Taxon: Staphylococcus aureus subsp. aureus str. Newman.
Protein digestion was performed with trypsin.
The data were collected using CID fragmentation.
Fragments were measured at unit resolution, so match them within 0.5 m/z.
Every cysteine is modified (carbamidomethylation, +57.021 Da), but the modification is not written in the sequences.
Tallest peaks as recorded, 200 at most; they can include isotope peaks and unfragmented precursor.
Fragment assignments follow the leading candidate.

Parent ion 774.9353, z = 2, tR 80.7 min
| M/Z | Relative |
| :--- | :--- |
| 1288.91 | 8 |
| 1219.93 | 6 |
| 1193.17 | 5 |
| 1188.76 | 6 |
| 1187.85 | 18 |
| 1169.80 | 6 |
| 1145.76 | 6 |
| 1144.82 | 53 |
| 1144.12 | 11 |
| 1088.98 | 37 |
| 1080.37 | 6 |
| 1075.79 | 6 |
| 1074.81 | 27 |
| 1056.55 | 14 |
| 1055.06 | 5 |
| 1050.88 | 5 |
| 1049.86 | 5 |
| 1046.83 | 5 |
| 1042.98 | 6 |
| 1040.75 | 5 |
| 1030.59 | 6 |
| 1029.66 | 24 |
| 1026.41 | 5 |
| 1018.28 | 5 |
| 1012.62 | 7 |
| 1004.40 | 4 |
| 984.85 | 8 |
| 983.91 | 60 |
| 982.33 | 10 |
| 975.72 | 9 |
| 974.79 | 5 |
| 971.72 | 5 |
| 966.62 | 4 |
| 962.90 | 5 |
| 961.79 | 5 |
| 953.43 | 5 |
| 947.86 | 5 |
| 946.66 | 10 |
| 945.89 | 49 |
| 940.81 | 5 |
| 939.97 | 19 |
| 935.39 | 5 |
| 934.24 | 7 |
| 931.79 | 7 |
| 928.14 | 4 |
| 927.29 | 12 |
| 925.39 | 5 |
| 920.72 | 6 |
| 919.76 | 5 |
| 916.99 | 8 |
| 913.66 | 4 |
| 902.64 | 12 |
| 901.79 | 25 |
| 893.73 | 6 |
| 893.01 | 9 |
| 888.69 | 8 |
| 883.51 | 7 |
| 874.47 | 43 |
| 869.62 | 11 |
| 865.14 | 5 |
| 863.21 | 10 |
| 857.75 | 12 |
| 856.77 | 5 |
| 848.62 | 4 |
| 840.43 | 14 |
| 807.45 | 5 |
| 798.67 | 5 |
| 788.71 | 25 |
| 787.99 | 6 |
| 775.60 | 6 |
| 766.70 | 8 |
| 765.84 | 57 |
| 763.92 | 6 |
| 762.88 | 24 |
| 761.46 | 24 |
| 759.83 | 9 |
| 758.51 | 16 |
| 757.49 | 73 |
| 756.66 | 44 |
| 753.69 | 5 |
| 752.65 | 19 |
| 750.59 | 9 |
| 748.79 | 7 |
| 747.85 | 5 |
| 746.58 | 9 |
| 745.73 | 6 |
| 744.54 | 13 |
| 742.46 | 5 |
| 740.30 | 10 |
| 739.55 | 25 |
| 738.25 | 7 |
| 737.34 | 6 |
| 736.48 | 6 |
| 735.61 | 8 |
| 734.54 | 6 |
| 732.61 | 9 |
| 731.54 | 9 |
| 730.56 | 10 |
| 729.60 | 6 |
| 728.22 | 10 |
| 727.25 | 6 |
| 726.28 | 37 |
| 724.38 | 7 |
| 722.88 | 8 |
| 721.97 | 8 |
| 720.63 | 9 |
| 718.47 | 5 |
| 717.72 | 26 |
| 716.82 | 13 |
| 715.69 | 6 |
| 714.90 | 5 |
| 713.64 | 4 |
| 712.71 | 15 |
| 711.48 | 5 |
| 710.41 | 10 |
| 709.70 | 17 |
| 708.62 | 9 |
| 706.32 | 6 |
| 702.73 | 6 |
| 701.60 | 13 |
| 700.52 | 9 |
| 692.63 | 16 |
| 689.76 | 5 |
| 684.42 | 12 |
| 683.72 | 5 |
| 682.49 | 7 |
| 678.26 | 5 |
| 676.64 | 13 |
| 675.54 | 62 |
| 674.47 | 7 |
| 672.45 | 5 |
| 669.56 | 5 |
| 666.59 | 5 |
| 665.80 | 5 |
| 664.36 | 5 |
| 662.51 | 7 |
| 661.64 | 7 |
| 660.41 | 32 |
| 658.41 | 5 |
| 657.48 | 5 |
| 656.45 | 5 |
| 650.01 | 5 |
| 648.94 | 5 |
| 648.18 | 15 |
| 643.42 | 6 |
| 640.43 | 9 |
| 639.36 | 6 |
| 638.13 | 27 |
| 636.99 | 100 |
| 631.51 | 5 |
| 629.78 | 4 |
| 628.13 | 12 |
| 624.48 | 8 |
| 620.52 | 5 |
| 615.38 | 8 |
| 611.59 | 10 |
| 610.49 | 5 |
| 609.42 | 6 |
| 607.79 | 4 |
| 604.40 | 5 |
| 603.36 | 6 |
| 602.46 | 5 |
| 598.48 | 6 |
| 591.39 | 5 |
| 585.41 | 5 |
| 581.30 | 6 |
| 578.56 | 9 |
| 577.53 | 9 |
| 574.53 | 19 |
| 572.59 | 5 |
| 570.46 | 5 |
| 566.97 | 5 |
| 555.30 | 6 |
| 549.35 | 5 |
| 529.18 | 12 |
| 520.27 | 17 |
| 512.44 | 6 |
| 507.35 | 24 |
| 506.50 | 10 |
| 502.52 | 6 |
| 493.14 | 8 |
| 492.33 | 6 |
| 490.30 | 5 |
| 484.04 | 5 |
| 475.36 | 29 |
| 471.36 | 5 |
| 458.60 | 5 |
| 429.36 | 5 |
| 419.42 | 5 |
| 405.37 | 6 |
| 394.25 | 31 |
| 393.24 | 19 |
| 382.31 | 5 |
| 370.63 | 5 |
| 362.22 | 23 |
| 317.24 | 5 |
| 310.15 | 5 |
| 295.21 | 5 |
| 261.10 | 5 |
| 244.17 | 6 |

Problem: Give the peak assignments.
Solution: y3 +TNK 362.22 | y4 +I 475.36 | y5 +V 574.53 | y6 +T 675.54 | y7 +I 788.71 | y8 +L 901.79 | y9 +Q 1029.66 | y10 +D 1144.82 | y11++ +K 636.99 | y12++ +E 701.60 | b3 +FEK 405.37 | b4 +D 520.27 | b6 +QL 761.46 | b7 +I 874.47 | b8 +T 975.72 | b9 +V 1074.81 | b10 +I 1187.85 | b11 +T 1288.91 | b6-NH3 744.54 | b10-H2O 1169.80 | a4 492.33 | prec-H2O++ 765.84 | y6 isotope 676.64 | b6-NH3 isotope 745.73 | y8 isotope 902.64 | y9 isotope 1030.59 | b9 isotope 1075.79 | y10 isotope 1145.76 | b10 isotope 1188.76

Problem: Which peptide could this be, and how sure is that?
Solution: FEKDQLITVITNK [0.99]

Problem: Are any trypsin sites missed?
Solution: Uncut after K3; total 1.

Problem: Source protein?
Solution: DNA topoisomerase 4 subunit A (parC, P0C1U9), residues 648 to 660; number of other genes with the same peptide: 1.

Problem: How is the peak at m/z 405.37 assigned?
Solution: You are looking at b3 at m/z 405.37, which corresponds to the first 3 residues (FEK), charge 1+.